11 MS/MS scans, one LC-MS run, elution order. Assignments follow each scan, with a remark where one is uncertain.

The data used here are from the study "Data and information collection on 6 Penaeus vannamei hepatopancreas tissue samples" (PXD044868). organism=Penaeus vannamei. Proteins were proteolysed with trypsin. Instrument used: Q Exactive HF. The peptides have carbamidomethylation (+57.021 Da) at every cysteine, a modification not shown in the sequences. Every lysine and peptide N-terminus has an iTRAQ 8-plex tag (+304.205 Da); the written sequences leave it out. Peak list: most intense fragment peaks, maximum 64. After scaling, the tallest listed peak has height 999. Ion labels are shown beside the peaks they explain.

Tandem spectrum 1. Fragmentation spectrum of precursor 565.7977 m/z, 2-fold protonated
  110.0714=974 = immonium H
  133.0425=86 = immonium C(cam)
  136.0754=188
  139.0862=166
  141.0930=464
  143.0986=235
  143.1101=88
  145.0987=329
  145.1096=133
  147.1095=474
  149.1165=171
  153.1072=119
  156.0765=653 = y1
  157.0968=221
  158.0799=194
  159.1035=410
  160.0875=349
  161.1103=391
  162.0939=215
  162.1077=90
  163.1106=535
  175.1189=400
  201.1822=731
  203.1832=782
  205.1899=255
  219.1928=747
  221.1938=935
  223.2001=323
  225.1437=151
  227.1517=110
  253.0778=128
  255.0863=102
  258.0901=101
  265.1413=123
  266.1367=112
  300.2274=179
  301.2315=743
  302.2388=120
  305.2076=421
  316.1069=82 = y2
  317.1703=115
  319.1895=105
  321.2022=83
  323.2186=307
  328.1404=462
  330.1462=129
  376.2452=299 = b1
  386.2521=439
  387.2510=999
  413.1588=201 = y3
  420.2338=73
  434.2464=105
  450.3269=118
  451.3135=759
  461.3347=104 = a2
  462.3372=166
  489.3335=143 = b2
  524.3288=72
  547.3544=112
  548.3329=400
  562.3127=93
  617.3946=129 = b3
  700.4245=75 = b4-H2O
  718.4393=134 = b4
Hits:
#1 AIQTPCH (75%)

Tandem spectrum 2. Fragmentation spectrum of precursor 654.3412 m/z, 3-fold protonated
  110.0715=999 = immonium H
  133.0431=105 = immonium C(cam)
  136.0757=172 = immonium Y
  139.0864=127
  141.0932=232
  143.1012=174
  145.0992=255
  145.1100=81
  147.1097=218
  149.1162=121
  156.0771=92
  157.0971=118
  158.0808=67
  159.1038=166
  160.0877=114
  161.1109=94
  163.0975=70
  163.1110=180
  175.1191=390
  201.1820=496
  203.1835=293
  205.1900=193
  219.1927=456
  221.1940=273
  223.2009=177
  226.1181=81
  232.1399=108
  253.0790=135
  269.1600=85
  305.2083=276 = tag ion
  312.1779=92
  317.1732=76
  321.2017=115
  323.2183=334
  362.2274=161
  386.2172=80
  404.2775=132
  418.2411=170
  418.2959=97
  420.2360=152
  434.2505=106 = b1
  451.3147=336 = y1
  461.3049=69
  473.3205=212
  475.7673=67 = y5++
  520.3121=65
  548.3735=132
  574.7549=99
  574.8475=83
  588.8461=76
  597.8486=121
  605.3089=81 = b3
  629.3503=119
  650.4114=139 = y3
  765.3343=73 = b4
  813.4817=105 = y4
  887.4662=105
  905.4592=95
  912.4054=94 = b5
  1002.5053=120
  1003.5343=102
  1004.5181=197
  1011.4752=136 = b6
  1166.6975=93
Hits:
#1 EGNCFVHYAQK (90%)
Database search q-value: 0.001; Residues whose order the peaks leave open: G2-N3, A9-Q10

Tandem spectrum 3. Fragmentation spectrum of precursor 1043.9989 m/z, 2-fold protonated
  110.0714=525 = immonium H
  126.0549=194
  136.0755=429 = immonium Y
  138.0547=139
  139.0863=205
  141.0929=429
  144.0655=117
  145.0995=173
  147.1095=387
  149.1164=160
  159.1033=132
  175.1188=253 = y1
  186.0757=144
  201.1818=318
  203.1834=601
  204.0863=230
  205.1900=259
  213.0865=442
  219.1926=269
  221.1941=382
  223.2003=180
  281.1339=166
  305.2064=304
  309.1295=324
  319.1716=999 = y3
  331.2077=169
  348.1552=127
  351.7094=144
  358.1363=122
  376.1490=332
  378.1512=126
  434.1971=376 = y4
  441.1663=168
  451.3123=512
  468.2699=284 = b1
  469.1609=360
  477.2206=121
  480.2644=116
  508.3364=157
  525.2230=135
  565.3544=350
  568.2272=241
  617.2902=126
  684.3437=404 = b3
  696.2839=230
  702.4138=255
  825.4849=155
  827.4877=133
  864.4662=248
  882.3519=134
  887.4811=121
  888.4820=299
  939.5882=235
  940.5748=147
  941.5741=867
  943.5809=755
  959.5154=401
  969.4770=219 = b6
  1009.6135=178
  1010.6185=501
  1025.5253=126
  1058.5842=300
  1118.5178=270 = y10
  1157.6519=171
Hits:
#1 YTDLGDGTFELHN[Deamidated]SGR (65%)

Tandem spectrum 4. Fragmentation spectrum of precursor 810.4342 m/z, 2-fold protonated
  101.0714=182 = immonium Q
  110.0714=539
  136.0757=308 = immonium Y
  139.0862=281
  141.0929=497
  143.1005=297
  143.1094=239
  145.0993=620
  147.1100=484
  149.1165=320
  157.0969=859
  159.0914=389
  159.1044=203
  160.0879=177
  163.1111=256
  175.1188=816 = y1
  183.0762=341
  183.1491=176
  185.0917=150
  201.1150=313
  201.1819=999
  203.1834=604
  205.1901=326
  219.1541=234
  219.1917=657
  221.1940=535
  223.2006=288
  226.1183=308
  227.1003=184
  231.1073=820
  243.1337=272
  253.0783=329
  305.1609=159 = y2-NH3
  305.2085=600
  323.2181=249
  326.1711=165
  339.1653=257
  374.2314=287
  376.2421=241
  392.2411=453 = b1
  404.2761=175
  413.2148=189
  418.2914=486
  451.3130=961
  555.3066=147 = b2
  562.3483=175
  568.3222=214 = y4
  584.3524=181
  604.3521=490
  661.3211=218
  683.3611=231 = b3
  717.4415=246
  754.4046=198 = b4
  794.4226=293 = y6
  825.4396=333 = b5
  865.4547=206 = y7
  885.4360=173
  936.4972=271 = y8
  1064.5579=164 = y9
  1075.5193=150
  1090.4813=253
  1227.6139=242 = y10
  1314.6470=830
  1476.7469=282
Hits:
#1 SYQAAPEVFFR selected as M+1 (99%)
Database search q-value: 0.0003; Residues whose order the peaks leave open: P6-E7, V8-F10

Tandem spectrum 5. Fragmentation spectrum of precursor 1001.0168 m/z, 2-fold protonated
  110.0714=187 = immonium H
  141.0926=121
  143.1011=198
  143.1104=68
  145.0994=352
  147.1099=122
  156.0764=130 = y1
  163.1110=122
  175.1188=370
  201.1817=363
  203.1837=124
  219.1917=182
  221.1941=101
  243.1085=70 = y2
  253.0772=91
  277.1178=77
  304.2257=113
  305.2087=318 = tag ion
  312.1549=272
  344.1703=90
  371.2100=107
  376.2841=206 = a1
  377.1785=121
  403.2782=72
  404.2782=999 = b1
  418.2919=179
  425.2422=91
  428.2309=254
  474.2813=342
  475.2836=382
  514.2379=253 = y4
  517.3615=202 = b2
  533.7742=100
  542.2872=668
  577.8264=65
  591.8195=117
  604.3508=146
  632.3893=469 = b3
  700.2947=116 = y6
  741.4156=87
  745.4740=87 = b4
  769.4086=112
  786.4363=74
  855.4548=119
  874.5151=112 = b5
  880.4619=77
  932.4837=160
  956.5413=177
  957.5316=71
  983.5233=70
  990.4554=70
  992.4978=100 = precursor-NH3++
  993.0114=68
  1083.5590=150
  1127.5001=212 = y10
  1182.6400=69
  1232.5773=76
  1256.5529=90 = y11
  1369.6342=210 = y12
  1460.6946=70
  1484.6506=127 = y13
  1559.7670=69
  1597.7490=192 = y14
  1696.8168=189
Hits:
#1 VLDLEGQLEADRDSH (99%)
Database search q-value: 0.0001; Residues whose order the peaks leave open: G6-E9, A10-D11, R12-D13

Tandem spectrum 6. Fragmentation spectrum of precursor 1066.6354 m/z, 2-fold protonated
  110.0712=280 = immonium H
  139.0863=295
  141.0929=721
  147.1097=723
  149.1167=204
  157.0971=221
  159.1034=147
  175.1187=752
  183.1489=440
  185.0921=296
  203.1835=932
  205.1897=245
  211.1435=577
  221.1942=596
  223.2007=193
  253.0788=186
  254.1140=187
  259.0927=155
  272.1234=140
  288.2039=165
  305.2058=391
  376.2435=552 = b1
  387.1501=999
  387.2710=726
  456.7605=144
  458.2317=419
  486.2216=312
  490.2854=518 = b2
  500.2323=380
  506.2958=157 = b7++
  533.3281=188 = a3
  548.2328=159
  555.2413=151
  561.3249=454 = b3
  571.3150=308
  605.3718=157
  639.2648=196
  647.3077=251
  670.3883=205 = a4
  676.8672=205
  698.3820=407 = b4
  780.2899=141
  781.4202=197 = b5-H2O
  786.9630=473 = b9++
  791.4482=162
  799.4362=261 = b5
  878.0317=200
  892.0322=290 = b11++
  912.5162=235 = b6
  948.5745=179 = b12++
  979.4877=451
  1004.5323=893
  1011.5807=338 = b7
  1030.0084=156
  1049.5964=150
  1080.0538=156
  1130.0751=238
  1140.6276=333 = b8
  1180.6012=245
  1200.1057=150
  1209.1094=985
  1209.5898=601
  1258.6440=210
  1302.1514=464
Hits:
#1 ANAHTLVEKPLIAF (99%)
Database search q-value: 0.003; Residues whose order the peaks leave open: P10-L11, A13-F14

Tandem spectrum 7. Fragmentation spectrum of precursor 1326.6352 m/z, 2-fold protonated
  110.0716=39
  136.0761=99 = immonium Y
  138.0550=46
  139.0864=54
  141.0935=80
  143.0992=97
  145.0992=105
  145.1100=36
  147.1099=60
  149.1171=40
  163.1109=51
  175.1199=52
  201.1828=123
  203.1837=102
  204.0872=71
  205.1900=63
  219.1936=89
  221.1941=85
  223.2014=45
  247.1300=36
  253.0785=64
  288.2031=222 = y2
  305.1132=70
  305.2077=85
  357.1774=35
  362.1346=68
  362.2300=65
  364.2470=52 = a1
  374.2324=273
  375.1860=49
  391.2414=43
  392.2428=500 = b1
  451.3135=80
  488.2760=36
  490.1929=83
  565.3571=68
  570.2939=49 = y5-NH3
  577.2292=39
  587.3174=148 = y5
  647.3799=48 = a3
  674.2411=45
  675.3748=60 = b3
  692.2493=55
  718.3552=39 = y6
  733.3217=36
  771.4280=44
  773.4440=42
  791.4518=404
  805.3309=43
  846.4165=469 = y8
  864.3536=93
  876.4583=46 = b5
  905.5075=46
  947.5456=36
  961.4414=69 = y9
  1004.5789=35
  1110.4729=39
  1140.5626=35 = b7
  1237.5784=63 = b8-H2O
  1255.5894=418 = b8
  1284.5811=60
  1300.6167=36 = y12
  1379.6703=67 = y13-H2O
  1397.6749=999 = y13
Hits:
#1 SPWSNTYDPPLEDGAMPSDRL (99%)
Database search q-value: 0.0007; Residues whose order the peaks leave open: P2-W3, S4-N5, T6-Y7, P10-E12, G14-A15, P17-D19, R20-L21

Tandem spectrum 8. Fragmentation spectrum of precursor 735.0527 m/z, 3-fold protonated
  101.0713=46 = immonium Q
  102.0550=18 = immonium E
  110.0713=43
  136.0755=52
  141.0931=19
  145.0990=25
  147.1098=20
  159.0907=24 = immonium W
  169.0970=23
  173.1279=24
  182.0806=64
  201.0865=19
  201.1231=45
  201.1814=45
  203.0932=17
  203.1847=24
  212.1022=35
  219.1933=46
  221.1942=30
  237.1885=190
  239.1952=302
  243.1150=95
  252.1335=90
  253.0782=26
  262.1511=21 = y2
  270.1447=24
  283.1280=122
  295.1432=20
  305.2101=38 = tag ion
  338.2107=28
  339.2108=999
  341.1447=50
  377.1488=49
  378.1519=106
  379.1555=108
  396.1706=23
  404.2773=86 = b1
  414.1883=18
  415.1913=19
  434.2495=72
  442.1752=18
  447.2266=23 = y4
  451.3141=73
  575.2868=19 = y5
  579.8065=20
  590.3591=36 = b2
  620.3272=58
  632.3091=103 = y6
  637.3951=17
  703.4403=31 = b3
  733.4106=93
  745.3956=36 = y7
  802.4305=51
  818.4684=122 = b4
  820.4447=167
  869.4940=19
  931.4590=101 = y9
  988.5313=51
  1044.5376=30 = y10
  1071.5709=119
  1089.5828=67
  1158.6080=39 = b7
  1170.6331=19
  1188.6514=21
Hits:
#1 VWLDPNEIGEIGQANSR selected as M+1 (99%)
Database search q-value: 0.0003; Residues whose order the peaks leave open: P5-E7, G9-E10, A14-N15, S16-R17

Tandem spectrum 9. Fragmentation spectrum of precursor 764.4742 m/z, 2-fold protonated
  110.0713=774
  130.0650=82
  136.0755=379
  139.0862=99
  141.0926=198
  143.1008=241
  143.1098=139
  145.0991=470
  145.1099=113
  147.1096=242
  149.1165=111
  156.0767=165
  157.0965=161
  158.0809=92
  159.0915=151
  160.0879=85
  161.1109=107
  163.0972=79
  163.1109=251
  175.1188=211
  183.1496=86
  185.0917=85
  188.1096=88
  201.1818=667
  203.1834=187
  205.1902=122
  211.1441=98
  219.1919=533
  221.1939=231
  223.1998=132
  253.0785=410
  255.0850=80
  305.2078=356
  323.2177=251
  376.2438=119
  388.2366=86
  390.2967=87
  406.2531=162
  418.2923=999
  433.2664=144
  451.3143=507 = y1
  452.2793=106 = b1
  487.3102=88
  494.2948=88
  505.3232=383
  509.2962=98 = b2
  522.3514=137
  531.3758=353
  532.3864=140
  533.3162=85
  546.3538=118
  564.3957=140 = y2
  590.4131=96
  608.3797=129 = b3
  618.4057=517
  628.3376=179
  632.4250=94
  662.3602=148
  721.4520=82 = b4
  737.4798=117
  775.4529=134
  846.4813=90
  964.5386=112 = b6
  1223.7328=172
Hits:
#1 FGVLQDLK (75%)

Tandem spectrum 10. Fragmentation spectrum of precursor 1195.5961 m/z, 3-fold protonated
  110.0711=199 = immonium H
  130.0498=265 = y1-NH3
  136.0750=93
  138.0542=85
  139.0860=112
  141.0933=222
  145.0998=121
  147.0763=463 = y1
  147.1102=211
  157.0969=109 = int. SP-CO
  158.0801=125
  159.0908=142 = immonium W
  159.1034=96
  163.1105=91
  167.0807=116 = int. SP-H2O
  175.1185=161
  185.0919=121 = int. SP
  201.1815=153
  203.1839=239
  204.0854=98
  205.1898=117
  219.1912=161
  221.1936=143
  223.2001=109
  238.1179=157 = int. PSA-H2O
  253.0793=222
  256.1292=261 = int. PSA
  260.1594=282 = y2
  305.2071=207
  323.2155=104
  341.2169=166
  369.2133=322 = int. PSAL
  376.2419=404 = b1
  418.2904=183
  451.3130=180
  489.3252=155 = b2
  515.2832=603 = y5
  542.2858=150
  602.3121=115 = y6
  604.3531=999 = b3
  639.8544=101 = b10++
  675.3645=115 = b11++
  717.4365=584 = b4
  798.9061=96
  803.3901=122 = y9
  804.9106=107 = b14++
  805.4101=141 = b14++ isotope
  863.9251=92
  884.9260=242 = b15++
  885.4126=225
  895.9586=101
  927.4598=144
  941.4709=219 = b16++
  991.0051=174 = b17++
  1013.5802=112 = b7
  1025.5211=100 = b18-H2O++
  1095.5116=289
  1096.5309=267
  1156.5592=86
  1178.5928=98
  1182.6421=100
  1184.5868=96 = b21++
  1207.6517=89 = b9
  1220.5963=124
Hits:
#1 AIDIPAQGHAASGDCIVSGWGALTEGGSSPSALQ (99%)
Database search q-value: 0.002; Residues whose order the peaks leave open: P5-Q7, G8-H9, S12-D14, S18-G21, A22-E25, G26-S28, P30-A32

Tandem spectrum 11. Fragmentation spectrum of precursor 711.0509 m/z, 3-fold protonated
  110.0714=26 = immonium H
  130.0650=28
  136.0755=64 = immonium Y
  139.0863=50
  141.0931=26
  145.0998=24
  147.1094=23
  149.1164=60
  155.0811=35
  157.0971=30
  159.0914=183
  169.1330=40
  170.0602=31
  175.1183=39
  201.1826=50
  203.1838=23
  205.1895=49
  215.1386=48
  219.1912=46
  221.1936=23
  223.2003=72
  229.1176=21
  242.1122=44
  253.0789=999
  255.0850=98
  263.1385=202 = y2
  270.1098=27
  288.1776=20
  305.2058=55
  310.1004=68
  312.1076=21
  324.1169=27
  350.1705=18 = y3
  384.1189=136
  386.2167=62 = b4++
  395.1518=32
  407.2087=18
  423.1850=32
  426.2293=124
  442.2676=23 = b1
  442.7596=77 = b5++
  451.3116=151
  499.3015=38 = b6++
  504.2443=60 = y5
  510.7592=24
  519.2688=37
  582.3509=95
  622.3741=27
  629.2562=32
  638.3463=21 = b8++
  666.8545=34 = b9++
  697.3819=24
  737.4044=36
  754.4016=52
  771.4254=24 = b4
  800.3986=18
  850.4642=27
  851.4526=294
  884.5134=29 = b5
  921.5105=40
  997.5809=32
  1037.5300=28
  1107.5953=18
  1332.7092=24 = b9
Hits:
#1 HTIDLLYDGVPVPGSPF (99%)
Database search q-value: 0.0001; Residues whose order the peaks leave open: T2-D4, Y7-D8, V10-V12, P13-G14, P16-F17